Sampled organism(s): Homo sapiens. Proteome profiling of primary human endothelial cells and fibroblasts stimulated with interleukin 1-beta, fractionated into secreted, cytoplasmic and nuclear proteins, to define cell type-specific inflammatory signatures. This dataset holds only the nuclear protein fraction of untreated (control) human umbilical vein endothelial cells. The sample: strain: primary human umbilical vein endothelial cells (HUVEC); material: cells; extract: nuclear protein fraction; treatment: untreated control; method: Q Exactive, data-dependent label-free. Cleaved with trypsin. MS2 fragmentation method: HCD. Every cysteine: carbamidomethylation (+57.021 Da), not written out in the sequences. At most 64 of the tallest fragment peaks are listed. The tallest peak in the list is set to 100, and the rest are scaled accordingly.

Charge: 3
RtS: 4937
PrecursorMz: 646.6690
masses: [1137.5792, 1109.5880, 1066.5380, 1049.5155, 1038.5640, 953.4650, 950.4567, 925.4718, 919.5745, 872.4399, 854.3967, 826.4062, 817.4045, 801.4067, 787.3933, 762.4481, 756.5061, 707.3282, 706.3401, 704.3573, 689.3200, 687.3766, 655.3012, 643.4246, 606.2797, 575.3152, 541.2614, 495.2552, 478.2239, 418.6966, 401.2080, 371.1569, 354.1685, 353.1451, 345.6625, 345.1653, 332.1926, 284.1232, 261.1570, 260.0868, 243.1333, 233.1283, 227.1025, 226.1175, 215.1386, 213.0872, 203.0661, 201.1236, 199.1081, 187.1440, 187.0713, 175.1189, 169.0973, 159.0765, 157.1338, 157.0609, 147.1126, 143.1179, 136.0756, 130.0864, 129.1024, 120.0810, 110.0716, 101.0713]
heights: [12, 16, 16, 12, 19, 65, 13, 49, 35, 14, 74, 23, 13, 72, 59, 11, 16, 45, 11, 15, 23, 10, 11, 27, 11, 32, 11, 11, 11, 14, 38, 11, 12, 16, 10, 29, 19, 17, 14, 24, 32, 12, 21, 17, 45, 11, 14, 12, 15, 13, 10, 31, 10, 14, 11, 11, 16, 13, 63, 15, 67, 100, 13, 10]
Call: [Carbamyl]-RFMQTFVLAPEGSVANK
Reliability: 0.99
Modified residues: carbamylation on the N-terminus
Formula: C86H136N24O25S
Theoretical neutral mass: 1936.9829 Da
Share of listed intensity explained: 61%
From protein: Ras GTPase-activating protein-binding protein 1 (G3BP1, Q13283)
Order not shown by the fragments: R1-M3, G12-V14
Fragment matches:
  101.07 immonium Q
  120.08 immonium F
  129.10 y(1)-H2O
  130.09 y(1)-NH3
  147.11 y(1)
  159.08 int. EG-CO
  169.10 int. AP
  187.07 int. EG
  199.11 int. PE-CO
  227.10 int. PE
  261.16 y(2)
  284.12 int. PEG
  332.19 y(3)
  345.17 b(5)-H2O^2
  354.17 b(5)^2
  371.16 int. PEGS
  401.21 y(8)^2
  418.70 b(6)-H2O^2
  478.22 b(3)
  541.26 int. PEGSVA
  575.32 y(6)
  606.28 b(4)
  689.32 b(5)-H2O
  704.36 y(7)
  707.33 b(5)
  801.41 y(8)
  826.41 a(6)
  854.40 b(6)
  872.44 y(9)
  925.47 a(7)
  953.47 b(7)
  1049.52 b(8)-NH3
  1066.54 b(8)
  1109.59 a(9)
  1137.58 b(9)